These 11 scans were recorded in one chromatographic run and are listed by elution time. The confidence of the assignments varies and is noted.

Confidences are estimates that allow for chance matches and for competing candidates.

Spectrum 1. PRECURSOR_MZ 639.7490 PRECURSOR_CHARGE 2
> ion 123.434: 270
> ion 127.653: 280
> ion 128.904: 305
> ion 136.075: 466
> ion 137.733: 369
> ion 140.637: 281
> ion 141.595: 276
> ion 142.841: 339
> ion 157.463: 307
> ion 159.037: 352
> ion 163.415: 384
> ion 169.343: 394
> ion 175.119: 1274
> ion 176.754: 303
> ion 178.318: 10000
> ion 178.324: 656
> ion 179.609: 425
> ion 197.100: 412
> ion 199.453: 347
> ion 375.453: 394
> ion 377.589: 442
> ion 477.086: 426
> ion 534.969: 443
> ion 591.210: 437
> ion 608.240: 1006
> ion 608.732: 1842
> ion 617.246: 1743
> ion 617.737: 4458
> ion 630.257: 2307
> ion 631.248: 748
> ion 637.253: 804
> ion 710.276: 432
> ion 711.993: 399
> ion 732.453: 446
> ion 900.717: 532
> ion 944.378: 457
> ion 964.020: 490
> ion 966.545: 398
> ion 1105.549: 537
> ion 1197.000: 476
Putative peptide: unidentified

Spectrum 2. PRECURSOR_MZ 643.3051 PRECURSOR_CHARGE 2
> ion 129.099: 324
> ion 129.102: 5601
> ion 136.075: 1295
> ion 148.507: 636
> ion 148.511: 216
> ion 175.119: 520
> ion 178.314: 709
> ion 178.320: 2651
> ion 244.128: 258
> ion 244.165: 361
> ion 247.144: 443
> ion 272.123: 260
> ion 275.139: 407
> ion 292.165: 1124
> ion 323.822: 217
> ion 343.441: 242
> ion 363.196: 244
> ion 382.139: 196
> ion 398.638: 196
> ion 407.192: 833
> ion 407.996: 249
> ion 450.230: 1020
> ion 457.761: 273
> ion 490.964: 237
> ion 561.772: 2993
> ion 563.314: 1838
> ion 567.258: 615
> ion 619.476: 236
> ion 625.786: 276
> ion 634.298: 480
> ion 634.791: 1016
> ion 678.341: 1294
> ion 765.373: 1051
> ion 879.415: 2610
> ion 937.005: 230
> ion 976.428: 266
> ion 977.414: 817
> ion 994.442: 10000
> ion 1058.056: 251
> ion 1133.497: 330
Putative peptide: not identified

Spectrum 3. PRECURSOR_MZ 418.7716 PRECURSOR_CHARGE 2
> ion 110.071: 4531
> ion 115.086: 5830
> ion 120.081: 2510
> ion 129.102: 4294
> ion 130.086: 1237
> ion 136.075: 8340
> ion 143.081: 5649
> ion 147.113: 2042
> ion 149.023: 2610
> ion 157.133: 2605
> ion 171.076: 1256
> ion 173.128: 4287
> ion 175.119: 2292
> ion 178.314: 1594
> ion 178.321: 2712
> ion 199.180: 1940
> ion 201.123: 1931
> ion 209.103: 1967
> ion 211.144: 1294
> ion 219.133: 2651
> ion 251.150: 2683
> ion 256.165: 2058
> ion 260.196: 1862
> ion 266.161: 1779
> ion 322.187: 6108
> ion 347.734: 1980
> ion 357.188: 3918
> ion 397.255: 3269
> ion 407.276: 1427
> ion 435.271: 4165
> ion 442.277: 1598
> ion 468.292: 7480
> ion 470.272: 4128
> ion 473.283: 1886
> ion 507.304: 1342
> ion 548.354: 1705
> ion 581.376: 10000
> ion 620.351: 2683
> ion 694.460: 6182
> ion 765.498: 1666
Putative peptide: AALLALHK
Match probability: 95%
PTMs: none | Formula: C39H69N11O9 | Precursor mass error: +0.8 ppm | Residues whose order the peaks leave open: L6-H7
Labelled peaks: 110.071: imm. H, 115.086: a2, 129.102: y1-H2O, 130.086: y1-NH3, 143.081: b2, 147.113: y1, 251.150: int. LH, 256.165: b3, 266.161: y2-H2O, 322.187: int. ALH, 347.734: y6++, 397.255: y3, 435.271: int. LALH, 468.292: y4, 581.376: y5, 694.460: y6, 765.498: y7

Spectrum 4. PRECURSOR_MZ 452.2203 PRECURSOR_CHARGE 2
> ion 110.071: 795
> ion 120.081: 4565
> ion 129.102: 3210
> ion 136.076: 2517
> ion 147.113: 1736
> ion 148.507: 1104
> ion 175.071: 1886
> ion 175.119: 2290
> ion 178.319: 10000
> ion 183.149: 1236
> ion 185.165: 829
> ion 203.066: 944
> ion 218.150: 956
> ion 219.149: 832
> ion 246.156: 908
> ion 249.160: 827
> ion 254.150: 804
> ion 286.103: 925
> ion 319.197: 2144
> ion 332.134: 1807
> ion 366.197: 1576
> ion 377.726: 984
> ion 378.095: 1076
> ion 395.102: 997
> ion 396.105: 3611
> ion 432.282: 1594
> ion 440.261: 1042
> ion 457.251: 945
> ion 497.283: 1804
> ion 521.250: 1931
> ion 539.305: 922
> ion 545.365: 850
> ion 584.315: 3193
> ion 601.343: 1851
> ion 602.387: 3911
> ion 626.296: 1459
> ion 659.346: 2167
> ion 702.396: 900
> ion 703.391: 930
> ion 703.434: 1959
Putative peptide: DGFSGPAPR
Match probability: 90%
PTMs: none | Formula: C39H58N12O13 | Precursor mass error: +1.6 ppm | Residues whose order the peaks leave open: D1-G2, P6-P8
Labelled peaks: 120.081: imm. F, 175.119: y1, 366.197: y7++, 440.261: y4, 497.283: y5, 584.315: y6

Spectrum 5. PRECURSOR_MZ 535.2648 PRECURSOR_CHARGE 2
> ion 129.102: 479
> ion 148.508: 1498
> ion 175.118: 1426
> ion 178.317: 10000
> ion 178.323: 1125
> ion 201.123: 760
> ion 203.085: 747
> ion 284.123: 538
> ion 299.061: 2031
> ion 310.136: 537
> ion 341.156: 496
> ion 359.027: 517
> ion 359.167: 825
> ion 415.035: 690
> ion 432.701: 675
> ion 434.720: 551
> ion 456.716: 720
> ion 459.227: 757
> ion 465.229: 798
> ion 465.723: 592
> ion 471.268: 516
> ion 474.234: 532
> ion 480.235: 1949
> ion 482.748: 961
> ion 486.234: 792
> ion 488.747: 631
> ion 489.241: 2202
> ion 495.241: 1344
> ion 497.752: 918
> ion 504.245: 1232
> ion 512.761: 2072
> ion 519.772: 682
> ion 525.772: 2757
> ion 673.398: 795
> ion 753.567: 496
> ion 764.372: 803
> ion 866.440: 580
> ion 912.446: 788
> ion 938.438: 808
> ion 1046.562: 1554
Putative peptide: no confident match

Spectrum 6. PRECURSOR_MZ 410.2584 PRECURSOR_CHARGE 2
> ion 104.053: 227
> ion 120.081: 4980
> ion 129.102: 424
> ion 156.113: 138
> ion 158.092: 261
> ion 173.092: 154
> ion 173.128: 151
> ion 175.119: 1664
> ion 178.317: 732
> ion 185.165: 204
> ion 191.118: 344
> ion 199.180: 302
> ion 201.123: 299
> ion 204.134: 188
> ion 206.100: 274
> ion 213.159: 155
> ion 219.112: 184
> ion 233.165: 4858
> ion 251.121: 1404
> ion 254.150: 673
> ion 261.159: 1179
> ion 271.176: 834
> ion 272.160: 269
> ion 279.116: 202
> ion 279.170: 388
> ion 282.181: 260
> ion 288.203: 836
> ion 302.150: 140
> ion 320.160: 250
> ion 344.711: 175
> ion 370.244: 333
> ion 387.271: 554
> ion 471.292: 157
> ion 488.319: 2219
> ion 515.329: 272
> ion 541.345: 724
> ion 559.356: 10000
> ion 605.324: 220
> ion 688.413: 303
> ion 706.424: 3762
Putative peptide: LFATVLR
Match probability: 98%
PTMs: none | Formula: C39H66N10O9 | Precursor mass error: +1.0 ppm | Residues whose order the peaks leave open: none
Labelled peaks: 120.081: imm. F, 158.092: y1-NH3, 173.092: int. AT, 173.128: int. TV-CO, 175.119: y1, 185.165: int. VL-CO, 191.118: int. FA-CO, 201.123: int. TV, 213.159: int. VL, 219.112: int. FA, 233.165: a2, 254.150: int. ATV-H2O, 261.159: b2, 271.176: y2-NH3, 272.160: int. ATV, 288.203: y2, 302.150: int. FAT-H2O, 320.160: int. FAT, 344.711: y6-H2O++, 370.244: y3-NH3, 387.271: y3, 471.292: y4-NH3, 488.319: y4, 541.345: y5-H2O, 559.356: y5, 688.413: y6-H2O, 706.424: y6

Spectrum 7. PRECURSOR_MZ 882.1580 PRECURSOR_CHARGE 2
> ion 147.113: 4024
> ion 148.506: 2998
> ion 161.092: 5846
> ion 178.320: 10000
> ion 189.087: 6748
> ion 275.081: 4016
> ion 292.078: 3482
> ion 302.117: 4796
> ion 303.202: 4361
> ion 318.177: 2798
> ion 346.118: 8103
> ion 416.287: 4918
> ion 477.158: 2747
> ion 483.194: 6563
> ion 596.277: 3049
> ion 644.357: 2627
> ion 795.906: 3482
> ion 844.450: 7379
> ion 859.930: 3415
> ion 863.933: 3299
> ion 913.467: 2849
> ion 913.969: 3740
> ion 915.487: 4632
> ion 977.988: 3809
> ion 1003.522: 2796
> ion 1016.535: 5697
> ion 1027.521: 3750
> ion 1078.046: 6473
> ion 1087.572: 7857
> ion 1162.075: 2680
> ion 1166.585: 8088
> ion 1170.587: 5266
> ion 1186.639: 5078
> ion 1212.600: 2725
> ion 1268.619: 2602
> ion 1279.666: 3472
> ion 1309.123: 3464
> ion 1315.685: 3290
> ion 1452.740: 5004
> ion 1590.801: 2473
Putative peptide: none found

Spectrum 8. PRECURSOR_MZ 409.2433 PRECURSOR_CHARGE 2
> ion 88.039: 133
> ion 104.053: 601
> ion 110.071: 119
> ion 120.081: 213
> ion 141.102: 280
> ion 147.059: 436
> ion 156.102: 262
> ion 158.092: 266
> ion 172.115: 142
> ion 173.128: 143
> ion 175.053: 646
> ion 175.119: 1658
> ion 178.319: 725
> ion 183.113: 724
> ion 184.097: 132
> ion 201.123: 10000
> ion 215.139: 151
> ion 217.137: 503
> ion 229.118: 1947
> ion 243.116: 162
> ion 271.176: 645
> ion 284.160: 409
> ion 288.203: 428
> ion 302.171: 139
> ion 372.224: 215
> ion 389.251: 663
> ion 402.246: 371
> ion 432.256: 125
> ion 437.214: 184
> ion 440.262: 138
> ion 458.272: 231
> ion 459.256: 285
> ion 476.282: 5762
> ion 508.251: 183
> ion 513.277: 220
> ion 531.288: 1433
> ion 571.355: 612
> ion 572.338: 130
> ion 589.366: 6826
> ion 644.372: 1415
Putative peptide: DLLSTLR
Match probability: 80%
Other possibilities: DLISTLR, 10%
I/L variants: identical fragment masses.
Labelled peaks (best match): 88.039: a1, 158.092: y1-NH3, 175.119: y1, 201.123: a2, 215.139: int. TL, 229.118: b2, 271.176: y2-NH3, 284.160: int. LST-H2O, 288.203: y2, 302.171: int. LST, 372.224: y3-NH3, 389.251: y3, 458.272: y4-H2O, 459.256: y4-NH3, 476.282: y4, 571.355: y5-H2O, 572.338: y5-NH3, 589.366: y5

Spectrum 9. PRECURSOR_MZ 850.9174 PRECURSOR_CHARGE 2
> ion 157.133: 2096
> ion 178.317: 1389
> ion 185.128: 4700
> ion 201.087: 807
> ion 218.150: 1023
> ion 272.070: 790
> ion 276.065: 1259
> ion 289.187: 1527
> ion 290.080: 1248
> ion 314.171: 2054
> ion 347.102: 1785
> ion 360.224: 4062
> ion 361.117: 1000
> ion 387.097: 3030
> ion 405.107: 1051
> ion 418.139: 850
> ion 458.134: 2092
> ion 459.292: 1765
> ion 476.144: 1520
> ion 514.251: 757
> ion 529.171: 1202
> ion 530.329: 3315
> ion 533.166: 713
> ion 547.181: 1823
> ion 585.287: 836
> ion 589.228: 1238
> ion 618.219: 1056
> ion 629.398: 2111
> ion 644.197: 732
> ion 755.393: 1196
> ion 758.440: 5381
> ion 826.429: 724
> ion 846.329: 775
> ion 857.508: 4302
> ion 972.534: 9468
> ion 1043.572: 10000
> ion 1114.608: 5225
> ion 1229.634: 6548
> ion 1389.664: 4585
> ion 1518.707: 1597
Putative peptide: none found

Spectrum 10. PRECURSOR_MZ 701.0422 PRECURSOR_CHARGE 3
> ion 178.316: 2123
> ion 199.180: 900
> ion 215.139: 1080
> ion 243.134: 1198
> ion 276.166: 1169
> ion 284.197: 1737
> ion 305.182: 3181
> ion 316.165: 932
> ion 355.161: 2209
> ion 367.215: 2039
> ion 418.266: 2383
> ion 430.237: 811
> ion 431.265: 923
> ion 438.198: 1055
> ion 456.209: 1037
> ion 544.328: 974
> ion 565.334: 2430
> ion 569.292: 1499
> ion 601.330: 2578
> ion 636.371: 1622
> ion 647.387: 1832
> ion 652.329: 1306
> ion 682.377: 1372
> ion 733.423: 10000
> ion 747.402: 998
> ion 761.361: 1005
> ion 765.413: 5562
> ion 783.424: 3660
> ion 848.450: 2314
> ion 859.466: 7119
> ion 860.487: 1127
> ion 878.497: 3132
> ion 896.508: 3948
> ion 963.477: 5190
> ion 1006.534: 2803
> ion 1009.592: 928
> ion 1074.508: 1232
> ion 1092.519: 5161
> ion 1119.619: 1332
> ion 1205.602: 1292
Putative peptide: unknown

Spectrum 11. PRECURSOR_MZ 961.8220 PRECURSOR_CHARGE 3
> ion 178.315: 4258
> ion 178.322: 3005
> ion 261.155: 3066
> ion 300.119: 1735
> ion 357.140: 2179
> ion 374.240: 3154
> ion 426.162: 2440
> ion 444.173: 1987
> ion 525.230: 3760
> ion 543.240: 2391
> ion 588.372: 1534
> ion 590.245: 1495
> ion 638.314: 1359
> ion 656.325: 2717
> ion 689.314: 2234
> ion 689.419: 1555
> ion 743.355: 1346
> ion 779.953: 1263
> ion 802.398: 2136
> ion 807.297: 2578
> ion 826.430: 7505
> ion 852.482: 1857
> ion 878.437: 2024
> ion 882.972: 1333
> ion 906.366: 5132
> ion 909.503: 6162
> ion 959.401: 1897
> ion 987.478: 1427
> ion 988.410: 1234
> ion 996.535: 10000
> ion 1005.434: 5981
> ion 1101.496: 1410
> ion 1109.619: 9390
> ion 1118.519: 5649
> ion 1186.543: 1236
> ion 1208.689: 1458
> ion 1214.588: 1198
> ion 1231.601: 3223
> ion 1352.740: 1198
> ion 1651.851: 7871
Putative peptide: unidentified
A peptide near this m/z would explain some peaks: MANPDDYVVLIPSDGSVISGYTTIINK [z=3] - 261.155: y2, 374.240: y3, 588.372: y5, 689.419: y6, 807.297: b7, 852.482: y7, 906.366: b8, 909.503: y8, 996.535: y9, 1005.434: b9, 1109.619: y10, 1118.519: b10, 1208.689: y11, 1231.601: b11, 1352.740: y13, 1651.851: y16

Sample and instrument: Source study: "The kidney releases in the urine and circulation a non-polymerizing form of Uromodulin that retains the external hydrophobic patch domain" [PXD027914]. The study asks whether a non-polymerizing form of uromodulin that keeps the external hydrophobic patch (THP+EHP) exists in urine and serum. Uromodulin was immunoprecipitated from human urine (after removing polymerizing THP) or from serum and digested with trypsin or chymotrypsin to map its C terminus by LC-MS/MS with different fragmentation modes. Conditions of this sample: organism: Homo sapiens; method: Orbitrap Fusion Lumos, trypsin digest, EThcD. Digestion was done with trypsin. Method used for fragmentation: HCD.